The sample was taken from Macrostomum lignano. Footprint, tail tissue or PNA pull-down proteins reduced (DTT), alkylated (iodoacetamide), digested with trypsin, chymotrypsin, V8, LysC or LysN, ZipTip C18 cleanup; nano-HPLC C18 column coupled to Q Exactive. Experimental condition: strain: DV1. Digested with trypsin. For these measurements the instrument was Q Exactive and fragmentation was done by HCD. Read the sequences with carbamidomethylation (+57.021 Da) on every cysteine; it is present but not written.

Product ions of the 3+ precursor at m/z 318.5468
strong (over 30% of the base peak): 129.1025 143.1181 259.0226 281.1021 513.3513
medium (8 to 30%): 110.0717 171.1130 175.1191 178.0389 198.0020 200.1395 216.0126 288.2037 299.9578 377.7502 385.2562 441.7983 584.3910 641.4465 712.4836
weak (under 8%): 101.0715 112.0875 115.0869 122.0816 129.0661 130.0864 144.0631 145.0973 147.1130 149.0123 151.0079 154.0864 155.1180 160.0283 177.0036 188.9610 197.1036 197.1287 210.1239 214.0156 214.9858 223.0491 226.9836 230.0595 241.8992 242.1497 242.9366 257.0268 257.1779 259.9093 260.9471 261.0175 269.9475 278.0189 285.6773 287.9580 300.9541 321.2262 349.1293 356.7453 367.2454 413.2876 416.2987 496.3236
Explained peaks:
- 147.1130: y1
- 416.2987: y3
- 513.3513: y4
- 257.1779: y4^2
- 641.4465: y5
- 321.2262: y5^2
- 712.4836: y6
- 356.7453: y6^2
- 413.2876: y7^2
- 441.7983: y8^2
- 129.0661: b2
- 242.1497: b3
- 129.1025: y1-H2O
- 130.0864: y1-NH3
- 200.1395: y3-NH3^2
- 496.3236: y4-NH3
- 101.0715: a2
- 367.2454: int(PLR)
- 112.0875: immonium R-NH3
Best candidate: AGIAKPLRK, probability 99%
Formula: C43H80N14O10; Mass error: +0.4 ppm; Bond coverage: 7 of 8; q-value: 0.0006; Neutral mass: 952.619 Da